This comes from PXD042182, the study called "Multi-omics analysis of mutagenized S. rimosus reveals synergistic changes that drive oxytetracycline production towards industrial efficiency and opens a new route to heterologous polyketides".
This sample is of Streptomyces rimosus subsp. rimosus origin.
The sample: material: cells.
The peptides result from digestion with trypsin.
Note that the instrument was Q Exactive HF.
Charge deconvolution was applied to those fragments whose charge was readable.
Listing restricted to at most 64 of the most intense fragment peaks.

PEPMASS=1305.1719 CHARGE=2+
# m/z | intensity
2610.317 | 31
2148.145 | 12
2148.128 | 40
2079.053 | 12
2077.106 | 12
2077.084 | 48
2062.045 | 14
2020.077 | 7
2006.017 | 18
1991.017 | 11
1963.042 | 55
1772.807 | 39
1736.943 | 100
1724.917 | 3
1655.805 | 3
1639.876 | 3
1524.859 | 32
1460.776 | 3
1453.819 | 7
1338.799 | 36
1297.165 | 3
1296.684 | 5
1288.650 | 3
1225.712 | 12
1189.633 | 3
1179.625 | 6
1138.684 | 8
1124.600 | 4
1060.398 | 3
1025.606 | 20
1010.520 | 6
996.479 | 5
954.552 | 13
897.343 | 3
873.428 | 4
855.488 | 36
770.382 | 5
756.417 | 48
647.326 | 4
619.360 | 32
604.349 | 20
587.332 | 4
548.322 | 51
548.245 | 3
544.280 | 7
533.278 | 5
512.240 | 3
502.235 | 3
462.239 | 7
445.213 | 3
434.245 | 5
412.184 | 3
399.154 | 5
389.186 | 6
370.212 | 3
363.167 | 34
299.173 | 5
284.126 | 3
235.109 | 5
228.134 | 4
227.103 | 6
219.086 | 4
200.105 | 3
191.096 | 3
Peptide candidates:
- YAQVAGGPEPDADLSLAVVHAPYLR (0.99)
PTMs: none; Chemical formula: C118H181N31O36; Theoretical neutral mass: 2608.3286 Da; Mass error: +0.3 ppm; Share of listed intensity explained: 76%; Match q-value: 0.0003; Protein match: Phosphodiesterase YaeI (SRIMR7_17860, A0ABY3Z2P6); Organism: Streptomyces rimosus; Order not fixed by the main ion series: Y1-A2, P8-E9, P22-R25
Fragment matches:
mz,ion
200.11,internal AQ
227.10,internal PE
228.13,internal QV
235.11,b2
284.13,internal GPE
299.17,internal AQV
363.17,b3
370.21,internal AQVA
399.15,internal PDAD
434.25,y3-NH3
445.21,b4-NH3
462.24,b4
512.24,internal PDADL
533.28,b5
548.32,y4
619.36,y5
647.33,b7
756.42,y6
855.49,y7
873.43,b9
954.55,y8
1010.52,y19(2+)
1025.61,y9
1138.68,y10
1179.63,y23-NH3(2+)
1225.71,y11
1296.68,prec-NH3(2+)
1338.80,y12
1453.82,y13
1524.86,y14
1639.88,y15
1655.81,b17
1736.94,y16
1963.04,y18
1991.02,b20
2020.08,y19
2062.05,b21
2077.08,y20
2148.13,y21